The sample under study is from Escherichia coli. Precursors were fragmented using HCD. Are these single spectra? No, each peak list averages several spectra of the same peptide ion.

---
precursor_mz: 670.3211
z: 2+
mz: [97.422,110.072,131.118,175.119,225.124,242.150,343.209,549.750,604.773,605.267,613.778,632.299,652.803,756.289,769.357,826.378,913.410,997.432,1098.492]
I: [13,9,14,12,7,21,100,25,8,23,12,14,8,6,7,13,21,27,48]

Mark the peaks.
y1 +R (175.119); y3 +PA (343.209); y6 +SSD (632.299); y7 +H (769.357); y8 +G (826.378); y9 +S (913.410); y11 +GQ (1098.492); y11^2 (549.750); y12^2 +Q (613.778); b2 +IQ (242.150); b10 (997.432); y12-H2O^2 (604.773); y12-NH3^2 (605.267); b2-NH3 (225.124); immonium H (110.072)

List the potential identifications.
IQGQSGHSSDPAR
Estimated probability: 0.99

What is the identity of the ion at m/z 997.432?
The peak at m/z 997.432 is the ion b10, which here means the first 10 residues (IQGQSGHSSD), charge 1+.

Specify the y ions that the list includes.
y1, y3, y6, y7, y8, y9, y11 and y12.

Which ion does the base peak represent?
The identity of the m/z 343.209 peak is y3: the last 3 residues (PAR), charge 1+.